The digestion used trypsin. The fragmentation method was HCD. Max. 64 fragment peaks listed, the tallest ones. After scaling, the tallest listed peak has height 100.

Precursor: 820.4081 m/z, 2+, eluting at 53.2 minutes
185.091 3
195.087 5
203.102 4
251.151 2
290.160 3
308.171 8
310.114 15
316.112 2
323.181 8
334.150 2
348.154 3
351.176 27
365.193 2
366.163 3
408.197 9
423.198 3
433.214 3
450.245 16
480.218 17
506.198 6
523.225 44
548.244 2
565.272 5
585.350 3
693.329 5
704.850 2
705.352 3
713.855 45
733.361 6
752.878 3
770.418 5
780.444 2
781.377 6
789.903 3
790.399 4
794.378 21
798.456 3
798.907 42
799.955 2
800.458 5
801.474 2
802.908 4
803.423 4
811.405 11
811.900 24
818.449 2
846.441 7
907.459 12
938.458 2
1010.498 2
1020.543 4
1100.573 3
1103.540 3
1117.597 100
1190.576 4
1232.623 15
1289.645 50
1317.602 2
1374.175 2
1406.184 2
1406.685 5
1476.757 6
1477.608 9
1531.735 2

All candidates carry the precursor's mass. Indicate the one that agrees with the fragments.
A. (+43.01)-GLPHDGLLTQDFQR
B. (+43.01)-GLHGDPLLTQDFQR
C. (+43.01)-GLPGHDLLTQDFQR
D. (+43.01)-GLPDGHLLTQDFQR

Pick B, (+43.01)-GLHGDPLLTQDFQR. Looking at matched b and y ions, we get 10 for A, 16 for B, 10 for C and 10 for D.

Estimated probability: 99%
Marked peaks: 195.087 int(HG) | 251.151 int(LH) | 308.171 int(LHG) | 310.114 int(HGD) | 323.181 a3 | 351.176 b3 | 408.197 b4 | 423.198 int(LHGD) | 433.214 y3-17 | 450.245 y3 | 523.225 b5 | 548.244 y4-17 | 565.272 y4 | 693.329 y5 | 704.850 y12-18^2 | 705.352 y12-18^2 iso1 | 713.855 y12^2 | 733.361 b7 | 794.378 y6 | 811.405 precursor-18^2 | 811.900 precursor-17^2 | 818.449 a8 | 846.441 b8 | 907.459 y7 | 1020.543 y8 | 1100.573 y9-17 | 1117.597 y9 | 1190.576 b11 | 1232.623 y10 | 1289.645 y11